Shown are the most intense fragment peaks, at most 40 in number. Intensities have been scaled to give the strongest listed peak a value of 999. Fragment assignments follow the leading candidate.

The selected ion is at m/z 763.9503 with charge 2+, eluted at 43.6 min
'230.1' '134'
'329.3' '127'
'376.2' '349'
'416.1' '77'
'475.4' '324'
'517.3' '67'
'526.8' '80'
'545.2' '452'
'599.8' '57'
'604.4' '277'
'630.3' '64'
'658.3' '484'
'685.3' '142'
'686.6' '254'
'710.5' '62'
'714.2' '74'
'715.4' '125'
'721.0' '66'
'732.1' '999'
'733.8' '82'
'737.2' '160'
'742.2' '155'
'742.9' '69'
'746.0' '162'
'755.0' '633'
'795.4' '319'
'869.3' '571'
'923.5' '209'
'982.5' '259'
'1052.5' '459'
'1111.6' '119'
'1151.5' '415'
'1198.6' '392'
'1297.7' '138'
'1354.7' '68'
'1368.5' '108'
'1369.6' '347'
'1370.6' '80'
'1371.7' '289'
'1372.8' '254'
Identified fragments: p-H2O(2+) (755.0), y5 (869.3), b4 (658.3), b7 (1052.5), b3 (545.2), b8 (1151.5), y8 (1198.6), y1 (376.2), y2 (475.4), b5 (795.4), y3 (604.4), y6 (982.5), b6 (923.5), b1 (329.3), y4-NH3 (715.4), y7 (1111.6), b7(2+) (526.8), b2 (416.1), y4-H2O (714.2), a3 (517.3), a4 (630.3), y8(2+) (599.8)
Call: [TMT6plex]-VSELHQEVK[TMT6plex]
Posterior probability: 99%
Elemental formula: C62[13C]8H117N15[15N]2O20
Theoretical neutral mass: 1525.8870 Da
Precursor mass error: -0.6 ppm
Explained intensity: 62%
Protein match: Protein kinase C and casein kinase substrate in neurons protein 1 (Pacsin1, Q61644)
Protein positions: 91-99
Taxon: Mus musculus
Neutral mass: 1525.886 Da

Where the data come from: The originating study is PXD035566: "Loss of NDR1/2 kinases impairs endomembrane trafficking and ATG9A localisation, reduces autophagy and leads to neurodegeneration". Material from Mus musculus was analysed. The sample: strain: C57BL/6J background; material: hippocampus; time: postnatal day 20; extract: total proteome (phospho-enrichment flow-through), high-pH reversed-phase fraction; tmt mix: 5 control and 5 Ndr1/2 double knockout hippocampi; fraction: high-pH fraction 4. Proteins were proteolysed with trypsin. Note that the data were acquired on Orbitrap Eclipse with CID fragmentation. The fragment scans are low resolution (about ±0.5 m/z).